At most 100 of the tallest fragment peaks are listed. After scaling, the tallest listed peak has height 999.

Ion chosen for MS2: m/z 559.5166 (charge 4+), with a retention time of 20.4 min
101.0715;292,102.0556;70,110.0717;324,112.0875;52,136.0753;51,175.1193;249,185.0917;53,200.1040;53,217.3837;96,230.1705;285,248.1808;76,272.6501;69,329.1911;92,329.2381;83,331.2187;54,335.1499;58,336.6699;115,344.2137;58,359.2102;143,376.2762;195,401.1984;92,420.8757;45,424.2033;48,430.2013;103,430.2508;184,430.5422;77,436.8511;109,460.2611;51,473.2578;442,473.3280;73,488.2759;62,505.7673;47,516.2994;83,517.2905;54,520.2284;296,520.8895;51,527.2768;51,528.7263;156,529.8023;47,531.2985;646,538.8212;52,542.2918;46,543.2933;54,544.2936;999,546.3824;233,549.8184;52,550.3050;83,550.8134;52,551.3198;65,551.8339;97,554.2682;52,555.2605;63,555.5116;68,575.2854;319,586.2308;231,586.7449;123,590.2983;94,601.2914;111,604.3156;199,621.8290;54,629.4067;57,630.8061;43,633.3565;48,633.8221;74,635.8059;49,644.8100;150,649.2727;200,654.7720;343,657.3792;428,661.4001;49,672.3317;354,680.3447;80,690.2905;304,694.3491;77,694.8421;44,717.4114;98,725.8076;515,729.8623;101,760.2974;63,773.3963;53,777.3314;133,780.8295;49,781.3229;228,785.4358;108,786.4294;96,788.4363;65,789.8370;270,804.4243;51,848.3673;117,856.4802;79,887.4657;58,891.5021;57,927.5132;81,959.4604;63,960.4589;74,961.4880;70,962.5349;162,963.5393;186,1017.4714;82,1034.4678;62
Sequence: (tmt)-NEAIQAAHDSVAQEGQC(cam)R and a sodium ion in place of a proton (+21.982 Da), position not fixed by the fragments 90%
From protein: Ubiquitin carboxyl-terminal hydrolase isozyme L1 (Uchl1, Q00981)
Protein's organism: Rattus norvegicus
Fragment annotation:
175.1193,y1
335.1499,y2
520.2284,y4
649.2727,y5
777.3314,y6
848.3673,y7
1034.4678,y9
654.7720,y11++
436.8511,y11+++
690.2905,y12++
725.8076,y13++
789.8370,y14++
344.2137,b1
473.2578,b2
544.2936,b3
657.3792,b4
785.4358,b5
856.4802,b6
927.5132,b7
601.2914,b9++
644.8100,b10++
694.3491,b11++
729.8623,b12++
760.2974,y6-NH3
780.8295,y14-H2O++
781.3229,y14-NH3++
635.8059,b10-H2O++
516.2994,a3
555.2605,precursor-NH3++++
200.1040,int(QA)
101.0715,imm. Q
102.0556,imm. E
110.0717,imm. H
112.0875,imm. R-NH3
230.1705,whole tag
555.5116,precursor-NH3++++ M+1

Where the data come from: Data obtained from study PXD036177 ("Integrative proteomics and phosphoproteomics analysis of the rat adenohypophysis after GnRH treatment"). Biological source: Rattus norvegicus. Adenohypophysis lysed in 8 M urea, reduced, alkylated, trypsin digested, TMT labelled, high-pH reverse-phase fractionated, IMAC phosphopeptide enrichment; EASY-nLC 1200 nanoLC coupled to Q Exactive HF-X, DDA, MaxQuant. Recorded for this sample: material: adenohypophysis; multiplexed conditions: negative control and GnRH (gonadorelin) treated. Protein digestion was performed with trypsin. For these spectra the fragmentation method was HCD.